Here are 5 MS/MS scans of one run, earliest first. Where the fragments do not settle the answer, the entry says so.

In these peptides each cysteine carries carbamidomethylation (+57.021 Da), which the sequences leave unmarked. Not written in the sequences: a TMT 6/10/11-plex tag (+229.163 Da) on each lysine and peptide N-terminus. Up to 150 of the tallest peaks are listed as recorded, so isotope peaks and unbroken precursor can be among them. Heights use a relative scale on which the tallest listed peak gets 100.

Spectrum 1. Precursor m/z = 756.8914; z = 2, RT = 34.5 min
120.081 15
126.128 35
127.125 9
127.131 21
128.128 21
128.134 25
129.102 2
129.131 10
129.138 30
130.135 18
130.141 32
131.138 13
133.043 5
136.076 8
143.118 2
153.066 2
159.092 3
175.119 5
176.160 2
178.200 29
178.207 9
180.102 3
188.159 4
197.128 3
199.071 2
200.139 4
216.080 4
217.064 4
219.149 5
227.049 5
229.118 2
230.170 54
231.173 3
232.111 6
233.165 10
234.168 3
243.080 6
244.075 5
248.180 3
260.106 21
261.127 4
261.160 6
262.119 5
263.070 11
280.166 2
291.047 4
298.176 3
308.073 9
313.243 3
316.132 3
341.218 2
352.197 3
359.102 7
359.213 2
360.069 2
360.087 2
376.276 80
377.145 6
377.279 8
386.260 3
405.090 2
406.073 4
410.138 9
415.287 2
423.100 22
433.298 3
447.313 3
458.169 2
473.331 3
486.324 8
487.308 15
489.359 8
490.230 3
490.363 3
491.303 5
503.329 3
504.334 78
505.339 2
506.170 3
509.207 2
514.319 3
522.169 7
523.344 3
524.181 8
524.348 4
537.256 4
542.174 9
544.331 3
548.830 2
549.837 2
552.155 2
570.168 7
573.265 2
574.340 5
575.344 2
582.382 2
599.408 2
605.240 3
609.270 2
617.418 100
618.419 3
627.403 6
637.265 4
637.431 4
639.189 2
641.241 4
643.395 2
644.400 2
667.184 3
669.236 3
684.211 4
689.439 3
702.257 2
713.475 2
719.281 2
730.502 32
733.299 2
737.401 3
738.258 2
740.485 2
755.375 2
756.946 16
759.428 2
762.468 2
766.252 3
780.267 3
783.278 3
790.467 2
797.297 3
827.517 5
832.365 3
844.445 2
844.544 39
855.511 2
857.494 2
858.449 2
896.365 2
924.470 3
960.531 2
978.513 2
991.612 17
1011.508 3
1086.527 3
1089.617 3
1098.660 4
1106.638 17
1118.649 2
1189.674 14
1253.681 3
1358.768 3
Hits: unknown

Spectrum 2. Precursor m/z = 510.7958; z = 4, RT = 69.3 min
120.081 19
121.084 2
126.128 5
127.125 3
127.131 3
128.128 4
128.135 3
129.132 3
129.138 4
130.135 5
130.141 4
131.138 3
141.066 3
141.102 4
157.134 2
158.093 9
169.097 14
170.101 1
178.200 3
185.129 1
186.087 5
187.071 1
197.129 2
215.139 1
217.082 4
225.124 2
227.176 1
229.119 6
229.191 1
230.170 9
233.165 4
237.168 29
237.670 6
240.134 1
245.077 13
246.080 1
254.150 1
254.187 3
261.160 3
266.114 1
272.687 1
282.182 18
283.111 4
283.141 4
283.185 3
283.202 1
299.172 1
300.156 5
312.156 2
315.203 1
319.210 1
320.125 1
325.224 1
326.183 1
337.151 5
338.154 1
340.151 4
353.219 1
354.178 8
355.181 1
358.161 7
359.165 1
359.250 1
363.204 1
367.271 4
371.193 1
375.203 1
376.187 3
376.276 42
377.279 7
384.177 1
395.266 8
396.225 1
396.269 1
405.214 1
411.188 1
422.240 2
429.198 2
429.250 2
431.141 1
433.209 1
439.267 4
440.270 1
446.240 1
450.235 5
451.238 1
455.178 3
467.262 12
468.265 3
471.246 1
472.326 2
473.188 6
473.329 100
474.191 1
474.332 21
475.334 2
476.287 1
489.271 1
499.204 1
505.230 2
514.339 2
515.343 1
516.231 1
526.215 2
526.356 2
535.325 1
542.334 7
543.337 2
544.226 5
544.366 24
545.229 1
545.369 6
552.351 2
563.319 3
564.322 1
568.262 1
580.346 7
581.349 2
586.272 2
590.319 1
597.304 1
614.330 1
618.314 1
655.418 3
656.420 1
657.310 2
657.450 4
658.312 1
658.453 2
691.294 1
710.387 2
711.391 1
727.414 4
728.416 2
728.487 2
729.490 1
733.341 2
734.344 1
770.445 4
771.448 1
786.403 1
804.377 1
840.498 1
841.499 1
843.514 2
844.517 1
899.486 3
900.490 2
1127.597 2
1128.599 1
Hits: unknown

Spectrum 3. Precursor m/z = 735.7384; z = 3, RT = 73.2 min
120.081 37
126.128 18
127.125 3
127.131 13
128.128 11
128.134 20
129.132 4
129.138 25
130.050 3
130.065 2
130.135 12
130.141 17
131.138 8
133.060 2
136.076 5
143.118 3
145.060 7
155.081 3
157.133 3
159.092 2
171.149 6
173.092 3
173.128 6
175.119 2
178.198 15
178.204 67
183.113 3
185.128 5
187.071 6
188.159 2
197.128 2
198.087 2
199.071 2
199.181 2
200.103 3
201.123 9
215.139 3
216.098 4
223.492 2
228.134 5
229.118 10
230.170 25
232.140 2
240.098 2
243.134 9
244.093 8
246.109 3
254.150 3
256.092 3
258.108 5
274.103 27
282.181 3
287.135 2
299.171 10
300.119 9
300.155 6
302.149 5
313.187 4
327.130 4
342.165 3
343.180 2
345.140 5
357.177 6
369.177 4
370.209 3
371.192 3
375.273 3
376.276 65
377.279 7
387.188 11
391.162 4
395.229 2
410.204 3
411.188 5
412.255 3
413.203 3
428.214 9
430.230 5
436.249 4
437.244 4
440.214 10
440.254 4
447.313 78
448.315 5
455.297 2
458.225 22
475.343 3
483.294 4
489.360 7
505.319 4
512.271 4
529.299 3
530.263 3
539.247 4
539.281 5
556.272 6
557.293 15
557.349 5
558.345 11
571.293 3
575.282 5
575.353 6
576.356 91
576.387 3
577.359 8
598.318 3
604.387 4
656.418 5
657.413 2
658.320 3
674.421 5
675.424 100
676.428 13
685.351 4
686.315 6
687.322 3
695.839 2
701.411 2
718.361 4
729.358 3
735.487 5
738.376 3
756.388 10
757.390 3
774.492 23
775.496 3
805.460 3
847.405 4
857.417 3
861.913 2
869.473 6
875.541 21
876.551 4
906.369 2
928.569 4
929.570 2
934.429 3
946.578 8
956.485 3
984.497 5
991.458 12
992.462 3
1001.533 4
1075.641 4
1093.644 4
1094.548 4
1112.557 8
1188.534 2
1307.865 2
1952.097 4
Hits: unknown

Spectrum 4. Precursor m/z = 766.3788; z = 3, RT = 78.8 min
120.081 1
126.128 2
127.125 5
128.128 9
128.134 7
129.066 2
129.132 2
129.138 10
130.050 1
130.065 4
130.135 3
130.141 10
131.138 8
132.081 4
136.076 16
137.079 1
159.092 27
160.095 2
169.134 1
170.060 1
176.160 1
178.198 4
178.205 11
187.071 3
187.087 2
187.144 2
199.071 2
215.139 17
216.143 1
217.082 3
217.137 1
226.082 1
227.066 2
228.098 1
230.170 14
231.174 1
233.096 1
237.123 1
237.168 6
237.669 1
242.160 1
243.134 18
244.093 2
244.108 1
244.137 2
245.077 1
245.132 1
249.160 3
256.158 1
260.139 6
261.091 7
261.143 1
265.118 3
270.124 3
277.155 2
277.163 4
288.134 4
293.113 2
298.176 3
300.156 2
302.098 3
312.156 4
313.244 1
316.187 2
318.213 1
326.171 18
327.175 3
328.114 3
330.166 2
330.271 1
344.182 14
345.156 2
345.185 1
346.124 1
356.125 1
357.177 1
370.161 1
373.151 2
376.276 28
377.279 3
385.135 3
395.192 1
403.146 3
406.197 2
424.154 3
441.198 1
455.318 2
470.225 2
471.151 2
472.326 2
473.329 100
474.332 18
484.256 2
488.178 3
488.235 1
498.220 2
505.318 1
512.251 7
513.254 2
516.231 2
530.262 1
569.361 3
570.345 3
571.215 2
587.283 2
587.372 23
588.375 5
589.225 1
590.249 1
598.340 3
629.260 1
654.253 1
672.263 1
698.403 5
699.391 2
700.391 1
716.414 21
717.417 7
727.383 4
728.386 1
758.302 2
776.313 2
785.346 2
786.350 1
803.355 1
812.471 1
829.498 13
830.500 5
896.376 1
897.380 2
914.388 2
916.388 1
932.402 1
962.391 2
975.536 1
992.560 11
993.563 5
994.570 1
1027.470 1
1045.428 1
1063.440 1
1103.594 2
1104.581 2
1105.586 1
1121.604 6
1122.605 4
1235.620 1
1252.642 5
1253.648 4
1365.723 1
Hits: no peptide assigned

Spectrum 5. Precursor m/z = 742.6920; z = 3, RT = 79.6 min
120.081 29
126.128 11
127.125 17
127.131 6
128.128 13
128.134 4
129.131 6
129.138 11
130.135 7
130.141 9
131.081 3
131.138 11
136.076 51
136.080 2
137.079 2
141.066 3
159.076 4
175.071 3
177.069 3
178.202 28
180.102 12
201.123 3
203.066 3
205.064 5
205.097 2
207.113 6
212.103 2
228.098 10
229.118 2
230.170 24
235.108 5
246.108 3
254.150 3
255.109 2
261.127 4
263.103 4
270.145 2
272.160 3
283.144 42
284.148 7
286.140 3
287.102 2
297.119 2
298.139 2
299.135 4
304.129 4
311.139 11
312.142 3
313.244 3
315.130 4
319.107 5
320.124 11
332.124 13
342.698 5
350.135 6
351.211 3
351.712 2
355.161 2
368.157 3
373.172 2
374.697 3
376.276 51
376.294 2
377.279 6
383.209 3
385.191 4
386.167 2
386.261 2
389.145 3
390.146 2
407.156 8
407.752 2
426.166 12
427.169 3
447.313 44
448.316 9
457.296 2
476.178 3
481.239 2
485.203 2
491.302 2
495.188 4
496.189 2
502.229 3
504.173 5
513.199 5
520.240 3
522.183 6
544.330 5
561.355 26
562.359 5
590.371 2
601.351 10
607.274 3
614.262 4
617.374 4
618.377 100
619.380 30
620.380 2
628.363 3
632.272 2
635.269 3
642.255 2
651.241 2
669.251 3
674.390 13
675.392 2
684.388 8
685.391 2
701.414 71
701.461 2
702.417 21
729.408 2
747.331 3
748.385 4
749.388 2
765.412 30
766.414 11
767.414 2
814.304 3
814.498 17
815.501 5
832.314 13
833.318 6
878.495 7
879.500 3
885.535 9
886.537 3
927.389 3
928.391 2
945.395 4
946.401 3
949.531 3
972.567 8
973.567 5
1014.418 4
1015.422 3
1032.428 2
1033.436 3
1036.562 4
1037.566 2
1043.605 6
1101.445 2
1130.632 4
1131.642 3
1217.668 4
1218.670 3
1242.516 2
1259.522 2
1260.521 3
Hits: unassigned

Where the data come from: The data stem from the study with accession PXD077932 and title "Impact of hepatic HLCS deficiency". Species of origin: Mus musculus. Experimental condition: run type: fraction series; material: liver; genotype: Hlcs floxed; time: 24 h fasted; tmt mix: eGFP-injected control and iCre-injected Hlcs liver knockout; fraction: 1. Digest: trypsin. Acquisition: HCD on Orbitrap Fusion Lumos.